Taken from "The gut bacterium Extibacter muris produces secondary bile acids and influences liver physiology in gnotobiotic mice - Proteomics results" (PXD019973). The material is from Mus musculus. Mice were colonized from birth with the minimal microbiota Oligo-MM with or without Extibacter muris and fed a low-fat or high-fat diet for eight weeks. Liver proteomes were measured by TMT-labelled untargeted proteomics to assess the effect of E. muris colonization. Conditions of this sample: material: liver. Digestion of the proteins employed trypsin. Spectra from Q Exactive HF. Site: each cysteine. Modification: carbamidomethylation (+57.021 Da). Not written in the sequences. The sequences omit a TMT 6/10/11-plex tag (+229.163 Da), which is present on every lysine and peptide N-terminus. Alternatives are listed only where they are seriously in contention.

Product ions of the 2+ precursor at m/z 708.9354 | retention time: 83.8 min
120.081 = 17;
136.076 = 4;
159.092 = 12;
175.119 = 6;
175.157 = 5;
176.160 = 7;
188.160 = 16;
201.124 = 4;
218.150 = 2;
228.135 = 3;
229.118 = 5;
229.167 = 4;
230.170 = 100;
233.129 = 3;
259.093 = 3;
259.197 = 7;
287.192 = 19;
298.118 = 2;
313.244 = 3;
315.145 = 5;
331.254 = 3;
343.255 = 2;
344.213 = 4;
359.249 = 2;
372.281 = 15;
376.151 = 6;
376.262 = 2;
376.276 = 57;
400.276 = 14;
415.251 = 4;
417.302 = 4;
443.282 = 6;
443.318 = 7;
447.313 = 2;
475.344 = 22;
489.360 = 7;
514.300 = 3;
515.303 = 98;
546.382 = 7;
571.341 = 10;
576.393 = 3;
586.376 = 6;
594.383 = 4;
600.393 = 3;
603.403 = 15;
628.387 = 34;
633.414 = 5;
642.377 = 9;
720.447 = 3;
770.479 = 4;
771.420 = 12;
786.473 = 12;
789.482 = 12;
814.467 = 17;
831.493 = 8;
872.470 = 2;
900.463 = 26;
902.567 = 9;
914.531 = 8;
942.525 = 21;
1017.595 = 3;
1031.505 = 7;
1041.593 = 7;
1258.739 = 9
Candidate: GLDLWQVK - almost certain, 99%
PTMs: only the fixed ones; Elemental formula: C61[13C]8H111N13[15N]2O16; Mass error: +1.4 ppm; Intensity explained: 69%; Bonds covered: 7 of 7; Peptide ends: one end was not made by the enzyme
Fragment matches:
159.09  W immonium
201.12  int LD-CO
228.14  int QV
229.12  int LD
230.17  intact tag
259.20  a1
287.19  b1
315.15  int WQ
359.25  y1-NH3
372.28  a2
376.28  y1
400.28  b2
475.34  y2
515.30  b3
586.38  y3-NH3
600.39  a4
603.40  y3
628.39  b4
786.47  a5
789.48  y4
814.47  b5
902.57  y5
914.53  a6
942.53  b6
1017.60  y6
1041.59  b7